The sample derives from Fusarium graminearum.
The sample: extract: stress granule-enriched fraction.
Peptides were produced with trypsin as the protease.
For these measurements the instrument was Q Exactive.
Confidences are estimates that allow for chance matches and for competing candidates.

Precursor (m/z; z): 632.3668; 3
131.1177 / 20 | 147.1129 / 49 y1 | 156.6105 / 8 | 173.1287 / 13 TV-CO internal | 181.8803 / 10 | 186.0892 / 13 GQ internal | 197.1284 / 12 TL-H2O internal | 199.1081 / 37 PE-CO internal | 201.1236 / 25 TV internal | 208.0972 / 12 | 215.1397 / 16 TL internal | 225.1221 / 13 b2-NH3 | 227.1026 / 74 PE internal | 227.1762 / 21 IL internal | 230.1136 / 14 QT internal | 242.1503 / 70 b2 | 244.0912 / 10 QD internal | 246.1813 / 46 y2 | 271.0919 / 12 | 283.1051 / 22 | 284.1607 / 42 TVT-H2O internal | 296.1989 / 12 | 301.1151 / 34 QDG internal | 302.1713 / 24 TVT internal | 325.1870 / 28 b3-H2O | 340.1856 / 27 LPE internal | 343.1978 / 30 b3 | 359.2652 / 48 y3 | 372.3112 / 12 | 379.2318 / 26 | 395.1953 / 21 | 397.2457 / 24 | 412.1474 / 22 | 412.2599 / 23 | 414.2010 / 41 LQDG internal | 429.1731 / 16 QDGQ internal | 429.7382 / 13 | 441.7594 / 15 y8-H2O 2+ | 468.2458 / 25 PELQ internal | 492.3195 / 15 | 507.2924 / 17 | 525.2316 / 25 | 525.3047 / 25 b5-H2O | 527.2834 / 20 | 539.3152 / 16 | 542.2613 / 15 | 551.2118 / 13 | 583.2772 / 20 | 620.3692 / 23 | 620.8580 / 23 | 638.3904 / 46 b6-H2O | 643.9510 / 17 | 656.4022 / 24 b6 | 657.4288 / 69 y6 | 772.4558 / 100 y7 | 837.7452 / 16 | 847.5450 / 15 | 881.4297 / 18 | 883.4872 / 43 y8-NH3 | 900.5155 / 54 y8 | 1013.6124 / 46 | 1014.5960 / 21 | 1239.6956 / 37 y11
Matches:
- LQTVTLPELQDGQILVK (prob. 0.99)
PTMs: none; Intensity explained: 67%; Backbone bonds with an ion: 9 of 16; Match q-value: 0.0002; Protein: Dehydrogenase FUB6 (FUG_LOCUS211466, A0A2H3GU77); Protein positions: 31-47; Taxon: Gibberella zeae